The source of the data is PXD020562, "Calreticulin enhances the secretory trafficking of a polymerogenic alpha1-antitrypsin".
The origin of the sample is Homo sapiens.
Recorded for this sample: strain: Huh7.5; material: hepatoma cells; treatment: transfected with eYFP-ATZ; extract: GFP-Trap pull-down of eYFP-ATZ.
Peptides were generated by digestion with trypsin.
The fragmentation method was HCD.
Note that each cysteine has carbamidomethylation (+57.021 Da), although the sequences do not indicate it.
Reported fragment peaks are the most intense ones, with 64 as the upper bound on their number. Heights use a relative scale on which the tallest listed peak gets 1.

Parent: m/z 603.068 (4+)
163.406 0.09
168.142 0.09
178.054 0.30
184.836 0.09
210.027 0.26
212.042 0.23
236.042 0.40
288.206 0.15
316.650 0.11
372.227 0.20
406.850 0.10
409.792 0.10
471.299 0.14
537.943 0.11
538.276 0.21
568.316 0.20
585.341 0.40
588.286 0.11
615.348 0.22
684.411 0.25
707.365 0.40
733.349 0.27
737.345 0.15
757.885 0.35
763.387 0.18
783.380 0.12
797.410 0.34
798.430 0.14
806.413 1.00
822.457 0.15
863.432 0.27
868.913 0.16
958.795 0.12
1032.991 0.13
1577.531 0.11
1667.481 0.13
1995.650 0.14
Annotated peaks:
y2+ 288.206
b4+ 372.227
b5+ 471.299
y14+++ 537.943
y14+++ iso1 538.276
b6-NH3+ 568.316
b6+ 585.341
y5+ 615.348
b7+ 684.411
y12++ 707.365
y13++ 757.885
y14-H2O++ 797.410
y14++ 806.413
y15++ 863.432
Candidate: KGSVVNVNPTNTRPQSDTPEIR, high
PTMs: none
Formula: C100H169N33O36
Explained intensity: 54%
Bonds covered: 9 of 21
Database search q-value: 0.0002
Protein: Mitogen-activated protein kinase kinase kinase kinase 4 (MAP4K4, O95819)
Residues: 898-919
Taxon: Homo sapiens
Precursor neutral mass: 2408.243 Da
Stretches of unproven order: K1-V4, N11-D17, T18-E20, I21-R22